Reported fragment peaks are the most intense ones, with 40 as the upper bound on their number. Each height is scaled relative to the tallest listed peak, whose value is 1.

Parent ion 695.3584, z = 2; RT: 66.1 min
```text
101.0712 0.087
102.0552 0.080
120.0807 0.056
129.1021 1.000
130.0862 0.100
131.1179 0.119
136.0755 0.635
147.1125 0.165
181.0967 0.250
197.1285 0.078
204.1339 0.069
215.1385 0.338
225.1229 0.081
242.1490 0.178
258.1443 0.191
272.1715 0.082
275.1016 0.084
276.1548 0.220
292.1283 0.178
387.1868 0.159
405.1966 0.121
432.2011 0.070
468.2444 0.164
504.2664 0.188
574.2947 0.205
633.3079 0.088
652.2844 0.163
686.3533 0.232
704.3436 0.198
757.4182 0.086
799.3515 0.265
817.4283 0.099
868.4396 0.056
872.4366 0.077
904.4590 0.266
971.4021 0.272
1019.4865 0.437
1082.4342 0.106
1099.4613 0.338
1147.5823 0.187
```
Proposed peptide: EIKDSLAEVEEK - 0.99
Mods: none
Precursor mass error: -0.9 ppm
Intensity explained: 59%
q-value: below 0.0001
From protein: Leucine-rich repeat flightless-interacting protein 1 (Lrrfip1, Q3UZ39)
Species: Mus musculus
Order taken from the database: E1-I2
Fragment matches:
| m/z | ion |
|---|---|
| 129.1021 | y1-H2O+ |
| 1019.4865 | y9+ |
| 215.1385 | a2+ |
| 904.4590 | y8+ |
| 686.3533 | parent-H2O++ |
| 276.1548 | y2+ |
| 574.2947 | y10++ |
| 704.3436 | y6+ |
| 258.1443 | y2-H2O+ |
| 504.2664 | y4+ |
| 1147.5823 | y10+ |
| 147.1125 | y1+ |
| 468.2444 | b4-H2O+ |
| 387.1868 | y3-H2O+ |
| 405.1966 | y3+ |
| 130.0862 | y1-NH3+ |
| 817.4283 | y7+ |
| 633.3079 | y5+ |
| 225.1229 | b2-H2O+ |
| 102.0552 | a1+ |
| 868.4396 | b8-H2O+ |

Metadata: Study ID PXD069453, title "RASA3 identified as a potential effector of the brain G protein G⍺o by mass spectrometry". The biological material was derived from Mus musculus. Proteins were proteolysed with trypsin. The measurements used Q Exactive Plus as the mass spectrometer and HCD for fragmentation.